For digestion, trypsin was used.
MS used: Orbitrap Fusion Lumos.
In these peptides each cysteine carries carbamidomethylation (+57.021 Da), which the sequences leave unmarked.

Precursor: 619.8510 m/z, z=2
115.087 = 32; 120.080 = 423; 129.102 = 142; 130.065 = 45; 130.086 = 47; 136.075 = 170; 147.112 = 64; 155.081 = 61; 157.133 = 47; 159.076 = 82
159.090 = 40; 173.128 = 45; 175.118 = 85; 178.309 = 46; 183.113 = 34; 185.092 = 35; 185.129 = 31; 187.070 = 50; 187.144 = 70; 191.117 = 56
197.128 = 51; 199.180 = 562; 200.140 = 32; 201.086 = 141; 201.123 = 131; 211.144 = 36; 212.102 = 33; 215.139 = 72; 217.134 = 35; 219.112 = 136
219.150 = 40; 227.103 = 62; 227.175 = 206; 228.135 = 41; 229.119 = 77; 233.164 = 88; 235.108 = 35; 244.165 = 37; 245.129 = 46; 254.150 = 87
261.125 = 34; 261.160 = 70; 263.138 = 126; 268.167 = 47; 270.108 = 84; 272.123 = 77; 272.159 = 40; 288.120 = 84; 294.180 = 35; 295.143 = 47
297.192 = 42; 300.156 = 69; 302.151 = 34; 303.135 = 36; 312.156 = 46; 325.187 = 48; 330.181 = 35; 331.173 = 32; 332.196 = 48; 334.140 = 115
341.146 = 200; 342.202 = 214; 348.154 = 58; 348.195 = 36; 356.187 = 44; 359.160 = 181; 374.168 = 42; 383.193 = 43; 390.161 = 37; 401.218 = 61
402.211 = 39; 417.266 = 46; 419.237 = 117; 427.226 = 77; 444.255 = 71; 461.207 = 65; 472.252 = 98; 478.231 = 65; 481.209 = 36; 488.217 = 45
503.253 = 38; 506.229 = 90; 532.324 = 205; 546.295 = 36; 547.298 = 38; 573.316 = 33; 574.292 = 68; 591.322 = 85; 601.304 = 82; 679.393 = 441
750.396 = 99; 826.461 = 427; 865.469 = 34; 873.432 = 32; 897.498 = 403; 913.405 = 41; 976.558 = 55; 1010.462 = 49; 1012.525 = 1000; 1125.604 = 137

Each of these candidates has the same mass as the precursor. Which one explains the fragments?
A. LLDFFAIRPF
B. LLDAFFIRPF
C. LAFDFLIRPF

B

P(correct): 0.99
Assignments: F immonium = 120.08, internal DA-CO = 159.08, internal DA = 187.07, internal AF-CO = 191.12, a2 = 199.18, internal LD-CO = 201.12, internal AF = 219.11, b2 = 227.18, internal LD = 229.12, internal FI-CO = 233.16, y2-H2O = 245.13, internal FI = 261.16, y2 = 263.14, internal FF = 295.14, internal LDA = 300.16, internal DAF = 334.14, b3 = 342.20, y3-NH3 = 402.21, y3 = 419.24, internal DAFF = 481.21, y4 = 532.32, y5 = 679.39, y6 = 826.46, y7 = 897.50, b8 = 976.56, y8 = 1012.53, y9 = 1125.60